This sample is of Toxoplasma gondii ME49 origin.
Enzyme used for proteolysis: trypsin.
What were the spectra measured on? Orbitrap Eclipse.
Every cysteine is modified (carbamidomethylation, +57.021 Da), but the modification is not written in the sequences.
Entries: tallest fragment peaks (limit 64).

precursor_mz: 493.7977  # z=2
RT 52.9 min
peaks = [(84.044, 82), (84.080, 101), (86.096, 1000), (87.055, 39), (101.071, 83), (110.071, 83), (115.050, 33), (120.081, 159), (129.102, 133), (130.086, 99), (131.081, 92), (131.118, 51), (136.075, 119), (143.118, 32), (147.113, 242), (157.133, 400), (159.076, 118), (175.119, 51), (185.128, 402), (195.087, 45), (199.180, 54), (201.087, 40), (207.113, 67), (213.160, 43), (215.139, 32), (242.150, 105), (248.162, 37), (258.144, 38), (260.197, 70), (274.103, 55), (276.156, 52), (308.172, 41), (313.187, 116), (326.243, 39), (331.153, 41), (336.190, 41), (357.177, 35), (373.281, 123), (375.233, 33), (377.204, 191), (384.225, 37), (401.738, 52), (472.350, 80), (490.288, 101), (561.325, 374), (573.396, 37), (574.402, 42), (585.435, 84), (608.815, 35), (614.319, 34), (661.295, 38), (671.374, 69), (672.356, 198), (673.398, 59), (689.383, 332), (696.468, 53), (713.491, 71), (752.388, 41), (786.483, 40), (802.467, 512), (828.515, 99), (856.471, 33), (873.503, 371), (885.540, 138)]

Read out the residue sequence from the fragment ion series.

Neutral precursor mass: 985.581 Da, from m/z 493.7977 at charge 2+.

y series (read from the C-terminus; start 19.018, water plus a proton):
y1 147.113: +128.095 = K
y2 260.197: +113.084 = L/I
y3 373.281: +113.084 = L/I
y4 472.350: +99.069 = V
y5 585.435: +113.085 = L/I
y6 713.491: +128.056 = Q
y7 828.515: +115.024 = D
y8 885.540: +57.025 = G
From the final y ion to the full peptide (MH+): 101.05 = T

Starting from a proton (1.007), the b series reads from the N-terminus:
b2 159.076: +158.069 = a gap, perhaps A + S, or G + T
b3 274.103: +115.027 = D
b(n) 614.319: +340.216 = a gap, not read here
Step from the last b ion to MH+ less water: 354.26 = a gap, not read here

Match: TGDQLVLIK, calculated mass 985.581 Da. The masses do not tell L from I, so that choice is not read from the ladders.

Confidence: confident, 99%
Fragment matches: 86.096 -> L/I immonium, 147.113 -> y1, 885.540 -> y8, 129.102 -> y1-H2O, 373.281 -> y3, 159.076 -> b2, 84.080 -> K-NH3 immonium, 130.086 -> y1-NH3, 828.515 -> y7, 131.081 -> a2, 585.435 -> y5, 101.071 -> Q immonium, 84.044 -> Q-NH3 immonium, 472.350 -> y4, 713.491 -> y6, 260.197 -> y2, 274.103 -> b3, 696.468 -> y6-NH3, 326.243 -> int(LVL), 357.177 -> int(DQL), 614.319 -> b6